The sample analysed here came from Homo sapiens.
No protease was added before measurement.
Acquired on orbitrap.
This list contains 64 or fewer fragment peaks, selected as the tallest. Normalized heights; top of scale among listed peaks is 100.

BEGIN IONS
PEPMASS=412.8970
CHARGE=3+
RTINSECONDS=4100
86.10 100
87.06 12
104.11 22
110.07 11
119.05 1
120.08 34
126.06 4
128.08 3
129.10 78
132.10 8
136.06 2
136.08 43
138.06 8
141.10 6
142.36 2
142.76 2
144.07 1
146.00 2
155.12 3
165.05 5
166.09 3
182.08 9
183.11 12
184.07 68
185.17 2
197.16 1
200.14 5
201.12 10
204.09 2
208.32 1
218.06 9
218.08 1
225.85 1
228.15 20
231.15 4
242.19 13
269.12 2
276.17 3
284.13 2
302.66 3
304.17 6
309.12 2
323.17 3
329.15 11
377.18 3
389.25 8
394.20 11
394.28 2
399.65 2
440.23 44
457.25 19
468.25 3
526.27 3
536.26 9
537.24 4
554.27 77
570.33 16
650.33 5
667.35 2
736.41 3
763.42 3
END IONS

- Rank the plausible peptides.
  RAPDNIIKFY
Confidence: almost certain, 99%

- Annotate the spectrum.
  86.10: immonium L/I
87.06: immonium N
120.08: immonium F
136.08: immonium Y
182.08: y(1)
228.15: b(2)
242.19: int IK
276.17: int KF
284.13: int APD
329.15: y(2)
389.25: int IKF
440.23: b(4)
457.25: y(3)
536.26: b(5)-18
537.24: b(5)-17
554.27: b(5)
570.33: y(4)
650.33: b(6)-17
667.35: b(6)
763.42: b(7)-17

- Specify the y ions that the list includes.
  y1, y2, y3 and y4.

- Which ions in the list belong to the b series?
  b2, b4, b5 and b6.

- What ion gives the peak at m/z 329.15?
  m/z 329.15 is labelled y(2), which refers to the last 2 residues (FY), charge 1+.

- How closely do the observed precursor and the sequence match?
  Expected m/z 412.8960; deviation +2.4 ppm.